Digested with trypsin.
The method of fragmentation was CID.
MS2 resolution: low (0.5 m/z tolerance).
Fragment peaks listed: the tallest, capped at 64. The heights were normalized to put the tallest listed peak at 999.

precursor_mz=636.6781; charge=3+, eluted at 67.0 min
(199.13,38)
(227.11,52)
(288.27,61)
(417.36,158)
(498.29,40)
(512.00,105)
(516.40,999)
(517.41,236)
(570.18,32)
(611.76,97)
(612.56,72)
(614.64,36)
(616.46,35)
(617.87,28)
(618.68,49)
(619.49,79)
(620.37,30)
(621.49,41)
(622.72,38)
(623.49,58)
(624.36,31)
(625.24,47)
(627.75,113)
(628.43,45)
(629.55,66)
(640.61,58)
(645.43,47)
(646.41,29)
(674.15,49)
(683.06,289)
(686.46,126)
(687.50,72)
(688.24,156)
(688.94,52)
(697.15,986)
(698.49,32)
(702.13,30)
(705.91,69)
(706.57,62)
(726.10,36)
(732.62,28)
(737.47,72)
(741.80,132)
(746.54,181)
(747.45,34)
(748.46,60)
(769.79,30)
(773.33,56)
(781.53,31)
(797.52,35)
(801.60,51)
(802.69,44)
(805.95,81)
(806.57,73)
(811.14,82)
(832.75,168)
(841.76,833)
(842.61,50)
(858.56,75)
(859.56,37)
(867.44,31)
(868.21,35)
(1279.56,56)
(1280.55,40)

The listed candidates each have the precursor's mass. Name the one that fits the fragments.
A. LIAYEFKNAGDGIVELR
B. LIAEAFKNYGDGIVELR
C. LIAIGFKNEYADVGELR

B, which is LIAEAFKNYGDGIVELR.

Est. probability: 0.99
Peak labels: 288.27 (y2); 417.36 (y3); 516.40 (y4); 629.55 (y5); 686.46 (y6); 801.60 (y7); 858.56 (y8); 705.91 (y12^2); 741.80 (y13^2); 805.95 (y14^2); 841.76 (y15^2); 645.43 (b6); 611.76 (b11^2); 640.61 (b12^2); 697.15 (b13^2); 746.54 (b14^2); 811.14 (b15^2); 867.44 (b16^2); 832.75 (y15-H2O^2); 688.24 (b13-H2O^2 or b13-NH3^2); 517.41 (y4 M+1); 687.50 (y6 M+1); 859.56 (y8 M+1)